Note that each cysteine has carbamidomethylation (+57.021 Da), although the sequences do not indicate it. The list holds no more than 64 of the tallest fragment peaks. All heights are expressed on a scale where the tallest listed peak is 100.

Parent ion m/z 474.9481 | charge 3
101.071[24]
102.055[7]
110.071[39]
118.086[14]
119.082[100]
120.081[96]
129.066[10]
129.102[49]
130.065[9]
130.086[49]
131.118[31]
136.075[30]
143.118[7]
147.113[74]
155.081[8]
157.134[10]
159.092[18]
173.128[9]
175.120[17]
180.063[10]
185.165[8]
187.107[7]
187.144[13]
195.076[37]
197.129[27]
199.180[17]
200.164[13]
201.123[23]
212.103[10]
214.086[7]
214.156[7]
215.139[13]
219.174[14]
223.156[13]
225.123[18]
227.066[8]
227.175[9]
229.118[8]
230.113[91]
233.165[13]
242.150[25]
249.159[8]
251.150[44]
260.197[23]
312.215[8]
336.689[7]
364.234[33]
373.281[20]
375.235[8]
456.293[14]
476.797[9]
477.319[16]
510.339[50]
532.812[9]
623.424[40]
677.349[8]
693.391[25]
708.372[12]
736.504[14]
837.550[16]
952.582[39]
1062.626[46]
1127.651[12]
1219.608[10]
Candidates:
1) TQLQDTLIHLIK	99%
Modified residues: none
Elemental formula: C64H111N17O19
Calculated monoisotopic mass: 1421.8242 Da
Error: -1.2 ppm
Backbone bonds with an ion: 9 of 11
Source protein: mRNA-decapping enzyme 1A isoform X1 (dcp1a, A0AC58G6G4)
Position in protein: 413-424
Species: Danio rerio
Neutral mass: 1421.822 Da
Fragment annotation:
imm. Q: 101.071
imm. H: 110.071
y1-H2O: 129.102
y1-NH3: 130.086
y1: 147.113
y3++: 187.144
b2-H2O: 212.103
b2: 230.113
y2: 260.197
y5++: 312.215
internal LIH: 364.234
y3: 373.281
y8++: 476.797
internal LIHL: 477.319
y4: 510.339
y5: 623.424
y6: 736.504
y7: 837.550
y8: 952.582
y9-H2O: 1062.626

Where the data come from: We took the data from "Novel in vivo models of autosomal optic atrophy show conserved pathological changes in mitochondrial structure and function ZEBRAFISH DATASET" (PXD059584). Sampled organism(s): Danio rerio. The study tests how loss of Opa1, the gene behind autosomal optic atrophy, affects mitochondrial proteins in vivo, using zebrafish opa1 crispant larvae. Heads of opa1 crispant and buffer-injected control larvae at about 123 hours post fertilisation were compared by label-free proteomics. 25 larval heads lysed in LYSE buffer with beads and sonication; iST kit (PreOmics) digestion; C18 nano-LC (Ultimate 3000 RSLCnano) on Q Exactive, HCD; MaxQuant label-free quantification. The sample: material: larval heads. Proteins were subjected to digestion with trypsin. Analysis was carried out on Q Exactive. Multiply charged fragments may be listed at their singly charged m/z, since the data were charge-deconvoluted.